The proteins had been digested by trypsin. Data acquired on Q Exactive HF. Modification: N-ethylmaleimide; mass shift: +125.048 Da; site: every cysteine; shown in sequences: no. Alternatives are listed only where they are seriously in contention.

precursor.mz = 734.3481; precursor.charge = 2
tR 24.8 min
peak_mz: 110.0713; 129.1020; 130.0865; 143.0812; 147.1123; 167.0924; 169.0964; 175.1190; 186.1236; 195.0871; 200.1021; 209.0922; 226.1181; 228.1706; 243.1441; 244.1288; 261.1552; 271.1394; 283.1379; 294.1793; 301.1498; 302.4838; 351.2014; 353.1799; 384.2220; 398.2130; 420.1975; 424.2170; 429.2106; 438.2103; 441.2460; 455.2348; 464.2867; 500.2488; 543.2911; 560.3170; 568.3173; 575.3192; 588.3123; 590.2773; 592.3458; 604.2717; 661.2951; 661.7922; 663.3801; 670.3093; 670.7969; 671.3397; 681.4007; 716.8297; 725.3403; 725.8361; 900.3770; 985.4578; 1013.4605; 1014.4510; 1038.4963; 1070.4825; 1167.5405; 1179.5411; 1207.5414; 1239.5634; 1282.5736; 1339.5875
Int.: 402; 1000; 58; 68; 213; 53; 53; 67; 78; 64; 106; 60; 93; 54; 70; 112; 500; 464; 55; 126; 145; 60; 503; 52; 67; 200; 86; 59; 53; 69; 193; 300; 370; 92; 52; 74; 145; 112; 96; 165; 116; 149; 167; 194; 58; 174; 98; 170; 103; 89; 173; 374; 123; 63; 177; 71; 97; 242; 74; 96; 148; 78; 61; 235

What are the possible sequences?
KGDECELLGHNK (near certain, 99%)

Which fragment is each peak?
m/z 110.0713: imm(H)
m/z 129.1020: y_1-H2O
m/z 130.0865: y_1-NH3
m/z 147.1123: y_1
m/z 167.0924: int. GH-CO
m/z 169.0964: b_2-NH3
m/z 186.1236: b_2
m/z 195.0871: int. GH
m/z 243.1441: y_2-H2O
m/z 244.1288: y_2-NH3
m/z 261.1552: y_2
m/z 283.1379: b_3-H2O
m/z 301.1498: b_3
m/z 398.2130: y_3
m/z 438.2103: y_4-NH3
m/z 455.2348: y_4
m/z 568.3173: y_5
m/z 604.2717: b_10++
m/z 661.2951: b_11++
m/z 661.7922: y_11-NH3++
m/z 670.3093: y_11++
m/z 681.4007: y_6
m/z 725.3403: prec-H2O++
m/z 725.8361: prec-NH3++
m/z 900.3770: b_7
m/z 985.4578: a_8
m/z 1013.4605: b_8
m/z 1038.4963: y_8
m/z 1070.4825: b_9
m/z 1167.5405: y_9
m/z 1179.5411: a_10
m/z 1207.5414: b_10
m/z 1282.5736: y_10
m/z 1339.5875: y_11

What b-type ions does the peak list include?
b2, b3, b7, b8, b9, b10 and b11.